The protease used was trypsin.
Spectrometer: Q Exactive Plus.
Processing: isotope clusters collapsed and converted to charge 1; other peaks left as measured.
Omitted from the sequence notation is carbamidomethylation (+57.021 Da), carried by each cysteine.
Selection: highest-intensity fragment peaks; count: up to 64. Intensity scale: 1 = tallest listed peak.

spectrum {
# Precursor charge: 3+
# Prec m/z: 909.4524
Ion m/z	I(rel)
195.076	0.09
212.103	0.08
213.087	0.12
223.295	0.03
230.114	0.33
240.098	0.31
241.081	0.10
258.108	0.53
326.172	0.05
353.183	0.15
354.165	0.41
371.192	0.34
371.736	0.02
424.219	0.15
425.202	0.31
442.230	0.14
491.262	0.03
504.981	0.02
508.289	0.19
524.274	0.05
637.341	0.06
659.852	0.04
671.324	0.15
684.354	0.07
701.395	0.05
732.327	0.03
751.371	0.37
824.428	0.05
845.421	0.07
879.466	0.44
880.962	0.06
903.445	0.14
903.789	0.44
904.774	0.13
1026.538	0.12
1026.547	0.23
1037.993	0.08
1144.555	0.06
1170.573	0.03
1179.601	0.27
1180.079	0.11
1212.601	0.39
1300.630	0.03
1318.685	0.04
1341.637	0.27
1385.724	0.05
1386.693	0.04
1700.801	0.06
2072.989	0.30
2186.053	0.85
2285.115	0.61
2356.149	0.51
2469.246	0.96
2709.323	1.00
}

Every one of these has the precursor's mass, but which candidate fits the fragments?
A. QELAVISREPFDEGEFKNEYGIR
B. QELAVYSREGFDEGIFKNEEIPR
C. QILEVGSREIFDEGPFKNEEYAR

Best fit: A

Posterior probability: 0.99
Ions assigned: 230.114 -> a2 | 240.098 -> b2-H2O | 241.081 -> b2-NH3 | 258.108 -> b2 | 353.183 -> b3-H2O | 354.165 -> b3-NH3 | 371.192 -> b3 | 424.219 -> b4-H2O | 425.202 -> b4-NH3 | 442.230 -> b4 | 491.262 -> y4-NH3 | 508.289 -> y4 | 524.274 -> b5-NH3 | 671.324 -> y11++ | 684.354 -> b12-H2O++ | 751.371 -> y6 | 879.466 -> y7 | 903.445 -> precursor-H2O+++ | 903.789 -> precursor-NH3+++ | 1026.538 -> y8 | 1026.547 -> b9 | 1212.601 -> y10 | 1341.637 -> y11 | 1385.724 -> b12 | 1700.801 -> b15 | 2072.989 -> y17 | 2186.053 -> y18 | 2285.115 -> y19 | 2356.149 -> y20 | 2469.246 -> y21